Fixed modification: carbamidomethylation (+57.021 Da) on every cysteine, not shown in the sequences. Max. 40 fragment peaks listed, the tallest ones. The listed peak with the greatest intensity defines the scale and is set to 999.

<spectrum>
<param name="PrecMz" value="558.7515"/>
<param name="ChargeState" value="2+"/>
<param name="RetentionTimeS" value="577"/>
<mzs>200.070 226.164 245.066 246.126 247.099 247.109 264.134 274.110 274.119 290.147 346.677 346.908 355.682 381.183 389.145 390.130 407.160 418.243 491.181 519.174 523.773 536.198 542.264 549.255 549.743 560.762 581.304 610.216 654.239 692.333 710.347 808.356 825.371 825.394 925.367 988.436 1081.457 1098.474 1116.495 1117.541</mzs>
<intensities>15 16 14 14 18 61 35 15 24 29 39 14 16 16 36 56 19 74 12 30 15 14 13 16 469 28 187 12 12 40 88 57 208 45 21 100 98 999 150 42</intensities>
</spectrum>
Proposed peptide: QYDEYKDR
Confidence: 0.99
PTMs: none | Chemical formula: C48H69N13O18 | Error: +0.1 ppm | Share of listed intensity explained: 53% | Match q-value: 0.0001 | Measured neutral mass: 1115.488 Da | Order not shown by the fragments: D7-R8
Peak assignments: {"549.743": "p-H2O^2", "825.371": "y(6)", "581.304": "y(4)", "1116.495": "p", "988.436": "y(7)", "710.347": "y(5)", "418.243": "y(3)", "808.356": "y(6)-NH3", "390.130": "b(3)-NH3", "692.333": "y(5)-H2O", "346.677": "y(5)-H2O^2", "389.145": "b(3)-H2O", "264.134": "a(2)", "519.174": "b(4)-NH3", "290.147": "y(2)", "274.119": "b(2)-H2O", "925.367": "b(7)-NH3", "407.160": "b(3)", "355.682": "y(5)^2", "536.198": "b(4)"}

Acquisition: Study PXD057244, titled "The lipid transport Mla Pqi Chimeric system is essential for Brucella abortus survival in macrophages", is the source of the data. The sample was taken from Brucella abortus. The digestion used trypsin. Run on timsTOF Pro.